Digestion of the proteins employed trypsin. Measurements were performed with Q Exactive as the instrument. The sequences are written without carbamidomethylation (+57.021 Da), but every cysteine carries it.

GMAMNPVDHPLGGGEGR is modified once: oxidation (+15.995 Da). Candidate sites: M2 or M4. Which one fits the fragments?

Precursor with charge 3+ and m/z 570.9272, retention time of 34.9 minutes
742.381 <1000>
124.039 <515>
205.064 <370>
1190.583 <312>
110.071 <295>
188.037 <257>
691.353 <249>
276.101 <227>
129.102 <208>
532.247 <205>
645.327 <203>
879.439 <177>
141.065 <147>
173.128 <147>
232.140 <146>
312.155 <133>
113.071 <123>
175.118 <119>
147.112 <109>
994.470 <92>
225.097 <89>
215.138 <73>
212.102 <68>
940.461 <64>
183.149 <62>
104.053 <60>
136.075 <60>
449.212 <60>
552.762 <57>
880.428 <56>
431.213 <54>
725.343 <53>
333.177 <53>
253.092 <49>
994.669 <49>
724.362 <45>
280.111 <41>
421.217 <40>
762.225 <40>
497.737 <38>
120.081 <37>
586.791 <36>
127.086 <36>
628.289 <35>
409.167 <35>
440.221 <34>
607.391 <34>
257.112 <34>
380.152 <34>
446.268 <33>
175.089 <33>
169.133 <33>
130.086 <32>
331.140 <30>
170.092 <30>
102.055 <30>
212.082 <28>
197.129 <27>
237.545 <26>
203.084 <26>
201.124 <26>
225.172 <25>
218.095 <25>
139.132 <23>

When tested against b2 at 205.064 and b3 at 276.101, the placement at M2 holds and the placement at M4 does not. The modification is assigned to M2: GM[+15.9949]AMNPVDHPLGGGEGR.

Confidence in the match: 0.98
Interpreted peaks:
175.12	y1
232.14	y2
532.25	y6
645.33	y7
742.38	y8
879.44	y9
440.22	y9^2
994.47	y10
497.74	y10^2
1190.58	y12
205.06	b2
276.10	b3
724.36	y8-H2O
431.21	y9-H2O^2
586.79	y12-H2O^2
141.07	b2-CH4SO
212.10	b3-CH4SO
169.13	int. PV-CO
175.09	int. AM-CO
197.13	int. PV
203.08	int. AM
225.10	int. DH-CO
253.09	int. DH
312.16	int. PVD
449.21	int. PVDH
102.06	immonium E
104.05	immonium M
110.07	immonium H